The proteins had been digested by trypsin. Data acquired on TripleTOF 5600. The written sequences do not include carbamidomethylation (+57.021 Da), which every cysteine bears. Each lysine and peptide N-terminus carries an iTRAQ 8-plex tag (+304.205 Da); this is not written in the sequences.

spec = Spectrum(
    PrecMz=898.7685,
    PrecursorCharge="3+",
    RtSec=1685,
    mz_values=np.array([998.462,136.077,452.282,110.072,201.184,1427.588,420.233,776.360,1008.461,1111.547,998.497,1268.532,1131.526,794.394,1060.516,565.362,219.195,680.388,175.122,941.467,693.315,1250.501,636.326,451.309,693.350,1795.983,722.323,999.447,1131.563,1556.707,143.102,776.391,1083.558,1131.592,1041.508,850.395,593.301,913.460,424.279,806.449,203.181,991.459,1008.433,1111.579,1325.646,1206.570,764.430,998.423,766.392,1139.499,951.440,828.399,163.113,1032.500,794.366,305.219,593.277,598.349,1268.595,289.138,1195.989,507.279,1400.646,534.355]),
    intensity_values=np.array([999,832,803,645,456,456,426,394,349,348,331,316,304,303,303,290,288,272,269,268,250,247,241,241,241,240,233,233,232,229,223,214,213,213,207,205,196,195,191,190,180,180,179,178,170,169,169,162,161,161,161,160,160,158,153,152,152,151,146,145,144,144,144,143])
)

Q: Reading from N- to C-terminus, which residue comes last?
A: It is lysine (K).

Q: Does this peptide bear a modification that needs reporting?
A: Modified: yes (oxidation on M17).

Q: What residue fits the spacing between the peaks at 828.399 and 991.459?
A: The gap amounts to 163.060; the matching residue is tyrosine (Y) at residue mass 163.063.

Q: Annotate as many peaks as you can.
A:
  451.309 y1
  598.349 y2
  828.399 y4
  991.459 y5
  1206.570 y7
  420.233 b1
  507.279 b2
  636.326 b3
  794.394 b5
  941.467 b6
  998.462 b7
  1111.547 b8
  1325.646 b10
  534.355 y2-64
  1041.508 y6-64
  776.360 b5-18
  1083.558 a8
  136.077 immonium Y

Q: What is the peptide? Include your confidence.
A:
  DSEGTFGIVDYTNYDDM(+15.99)K, 0.99

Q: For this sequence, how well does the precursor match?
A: Using the theoretical m/z of 898.7615, one obtains an error of +7.7 ppm.

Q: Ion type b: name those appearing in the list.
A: b1, b2, b3, b5, b6, b7, b8 and b10.

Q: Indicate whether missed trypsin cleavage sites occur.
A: Zero missed sites.